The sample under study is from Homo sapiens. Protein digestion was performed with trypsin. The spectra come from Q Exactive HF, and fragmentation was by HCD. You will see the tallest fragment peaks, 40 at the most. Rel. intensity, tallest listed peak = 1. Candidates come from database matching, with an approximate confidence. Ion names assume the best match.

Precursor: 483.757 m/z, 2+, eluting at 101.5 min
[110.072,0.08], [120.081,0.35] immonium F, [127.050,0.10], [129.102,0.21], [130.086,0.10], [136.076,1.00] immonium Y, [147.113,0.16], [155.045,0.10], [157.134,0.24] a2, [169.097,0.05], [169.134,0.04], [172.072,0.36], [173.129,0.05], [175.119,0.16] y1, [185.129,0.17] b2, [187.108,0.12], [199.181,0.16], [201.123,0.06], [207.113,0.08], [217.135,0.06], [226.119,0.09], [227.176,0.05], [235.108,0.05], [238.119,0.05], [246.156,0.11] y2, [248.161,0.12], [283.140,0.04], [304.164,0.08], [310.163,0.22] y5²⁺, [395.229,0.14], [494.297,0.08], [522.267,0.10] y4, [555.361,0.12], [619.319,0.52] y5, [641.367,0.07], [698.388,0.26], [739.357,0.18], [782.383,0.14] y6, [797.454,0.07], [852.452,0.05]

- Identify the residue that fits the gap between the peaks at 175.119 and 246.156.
  Difference 71.037, in line with alanine (A) (residue mass 71.037).

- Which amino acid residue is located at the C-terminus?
  Arginine, R.

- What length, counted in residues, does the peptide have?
  Peptide length = 8 residues.

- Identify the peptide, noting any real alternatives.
  #1 ALYPFEAR 99%

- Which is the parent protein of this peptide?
  Intersectin-2 (ITSN2, Q9NZM3), residues 764 to 771.

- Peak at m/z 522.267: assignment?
  What appears at m/z 522.267 is y4, namely the last 4 residues (FEAR), charge 1+.